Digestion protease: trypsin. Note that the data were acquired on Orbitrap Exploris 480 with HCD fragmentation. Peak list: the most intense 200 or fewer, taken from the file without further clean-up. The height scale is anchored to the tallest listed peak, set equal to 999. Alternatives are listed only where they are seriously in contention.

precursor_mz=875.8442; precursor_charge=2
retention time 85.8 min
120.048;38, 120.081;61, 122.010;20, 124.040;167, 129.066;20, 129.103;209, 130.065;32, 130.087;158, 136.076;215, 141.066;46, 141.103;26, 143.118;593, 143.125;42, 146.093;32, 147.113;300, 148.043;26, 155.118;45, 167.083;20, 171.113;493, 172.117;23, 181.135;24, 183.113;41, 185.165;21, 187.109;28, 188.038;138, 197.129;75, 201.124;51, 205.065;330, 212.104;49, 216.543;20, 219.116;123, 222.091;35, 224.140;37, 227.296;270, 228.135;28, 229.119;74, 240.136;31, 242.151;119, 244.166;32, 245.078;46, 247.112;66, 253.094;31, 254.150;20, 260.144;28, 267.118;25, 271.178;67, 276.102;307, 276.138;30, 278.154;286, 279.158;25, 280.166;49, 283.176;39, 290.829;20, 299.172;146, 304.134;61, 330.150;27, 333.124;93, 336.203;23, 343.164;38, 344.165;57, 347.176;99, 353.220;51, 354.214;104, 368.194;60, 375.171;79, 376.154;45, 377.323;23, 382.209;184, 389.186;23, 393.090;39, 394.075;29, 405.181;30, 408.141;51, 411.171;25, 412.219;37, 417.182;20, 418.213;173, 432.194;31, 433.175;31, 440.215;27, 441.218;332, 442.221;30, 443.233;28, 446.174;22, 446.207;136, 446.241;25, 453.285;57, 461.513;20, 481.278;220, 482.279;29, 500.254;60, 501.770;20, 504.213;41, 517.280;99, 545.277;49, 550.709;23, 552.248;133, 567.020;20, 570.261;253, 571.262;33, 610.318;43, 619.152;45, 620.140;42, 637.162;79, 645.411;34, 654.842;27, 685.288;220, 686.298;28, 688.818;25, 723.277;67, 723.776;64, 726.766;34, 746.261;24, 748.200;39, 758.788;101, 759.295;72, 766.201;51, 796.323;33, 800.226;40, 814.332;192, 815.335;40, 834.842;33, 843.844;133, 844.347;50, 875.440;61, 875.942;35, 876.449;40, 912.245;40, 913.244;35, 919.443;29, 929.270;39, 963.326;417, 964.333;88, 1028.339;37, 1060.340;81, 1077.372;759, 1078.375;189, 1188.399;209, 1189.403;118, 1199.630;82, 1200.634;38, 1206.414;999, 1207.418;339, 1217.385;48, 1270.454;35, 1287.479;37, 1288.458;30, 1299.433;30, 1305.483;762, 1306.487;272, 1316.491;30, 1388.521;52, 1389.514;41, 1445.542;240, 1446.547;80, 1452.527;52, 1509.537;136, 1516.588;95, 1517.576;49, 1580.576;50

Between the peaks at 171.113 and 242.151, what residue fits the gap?
A gap of 71.038 fits alanine (A), residue mass 71.037.

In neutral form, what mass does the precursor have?
1749.674 Da. Working: subtract the proton mass 1.00728 from the m/z, then multiply by 2.

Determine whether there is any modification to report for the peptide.
Yes. The peptide carries the following: oxidation on M5 and methylthio (MMTS) blocking on C9.

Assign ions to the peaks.
147.113: y1+
278.154: y2+
441.218: y3+
570.261: y4+
685.288: y5+
814.332: y6+
963.326: y7+
1077.372: y8+
1206.414: y9+
1305.483: y10+
1452.527: y11+
726.766: y11++
1509.537: y12+
1580.576: y13+
171.113: b2+
242.151: b3+
299.172: b4+
446.207: b5+
545.277: b6+
129.103: y1-H2O+
130.087: y1-NH3+
260.144: y2-H2O+
552.248: y4-H2O+
796.323: y6-H2O+
1060.340: y8-NH3+
1188.399: y9-H2O+
1287.479: y10-H2O+
1288.458: y10-NH3+
1388.521: y11-CH4SO+
1445.542: y12-CH4SO+
746.261: y12-H2O++
1516.588: y13-CH4SO+
224.140: b3-H2O+
382.209: b5-CH4SO+
481.278: b6-CH4SO+
610.318: b7-CH4SO+
143.118: a2+
271.178: a4+
418.213: a5+
517.280: a6+
843.844: prec-CH4SO++
129.066: internal AG
201.124: internal VE-CO
205.065: internal GM[+15.9949]
219.116: internal M[+15.9949]V-CO
229.119: internal VE
245.078: internal ED
247.112: internal M[+15.9949]V
276.102: internal AGM[+15.9949]
304.134: internal GM[+15.9949]V
343.164: internal VEN
375.171: internal AGM[+15.9949]V
376.154: internal M[+15.9949]VE
389.186: internal LAGM[+15.9949]
393.090: internal ENC[+45.9877]
394.075: internal C[+45.9877]ED
408.141: internal DEY
433.175: internal GM[+15.9949]VE
136.076: Imm-Y
172.117: b2+ M+1
279.158: y2+ M+1
442.221: y3+ M+1
482.279: b6-CH4SO+ M+1
571.262: y4+ M+1
686.298: y5+ M+1
815.335: y6+ M+1
844.347: prec-CH4SO++ M+1
964.333: y7+ M+1
1078.375: y8+ M+1
1189.403: y9-H2O+ M+1
1207.418: y9+ M+1
1306.487: y10+ M+1
1389.514: y11-CH4SO+ M+1
1446.547: y12-CH4SO+ M+1

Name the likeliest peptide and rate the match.
  GLAGM[+15.9949]VENC[+45.9877]EDEYMK - 99%

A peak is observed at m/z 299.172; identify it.
m/z 299.172 is due to b4+, that is, the first 4 residues (GLAG), charge 1+.